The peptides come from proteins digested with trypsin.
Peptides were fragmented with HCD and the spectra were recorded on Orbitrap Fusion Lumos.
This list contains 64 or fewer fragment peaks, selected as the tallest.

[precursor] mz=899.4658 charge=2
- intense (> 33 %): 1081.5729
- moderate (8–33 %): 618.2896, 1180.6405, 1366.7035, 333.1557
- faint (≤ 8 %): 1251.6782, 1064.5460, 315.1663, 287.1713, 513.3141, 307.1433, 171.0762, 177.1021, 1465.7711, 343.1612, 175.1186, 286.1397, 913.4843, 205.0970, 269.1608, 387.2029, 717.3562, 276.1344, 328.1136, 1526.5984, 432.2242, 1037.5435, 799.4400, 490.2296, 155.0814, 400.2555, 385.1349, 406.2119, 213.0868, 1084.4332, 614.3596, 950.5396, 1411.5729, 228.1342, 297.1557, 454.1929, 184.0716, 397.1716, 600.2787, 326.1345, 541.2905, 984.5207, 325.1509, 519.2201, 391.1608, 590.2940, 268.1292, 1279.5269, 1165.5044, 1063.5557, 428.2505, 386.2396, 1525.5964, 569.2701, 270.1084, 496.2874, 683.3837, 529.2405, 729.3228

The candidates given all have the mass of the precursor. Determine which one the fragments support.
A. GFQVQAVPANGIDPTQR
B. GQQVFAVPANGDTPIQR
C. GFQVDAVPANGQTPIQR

C = GFQVDAVPANGQTPIQR. b and y ions matched in the spectrum: 6 for A, 3 for B and 17 for C.

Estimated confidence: near certain, 99%
What each peak is: 1081.5729: y(10); 618.2896: b(6); 1180.6405: y(11); 1366.7035: y(13); 333.1557: b(3); 1251.6782: y(12); 1064.5460: y(10)-NH3; 513.3141: y(4); 177.1021: a(2); 1465.7711: y(14); 343.1612: int. QVD; 175.1186: y(1); 286.1397: int. VDA; 913.4843: y(8); 205.0970: b(2); 717.3562: b(7); 276.1344: int. FQ; 432.2242: b(4); 799.4400: y(7); 490.2296: int. FQVD; 614.3596: y(5); 228.1342: int. QV; 600.2787: b(6)-H2O; 541.2905: y(10) 2+; 984.5207: y(9); 590.2940: a(6); 1063.5557: y(10)-H2O; 569.2701: int. PANGQT; 496.2874: y(4)-NH3; 529.2405: b(5)-H2O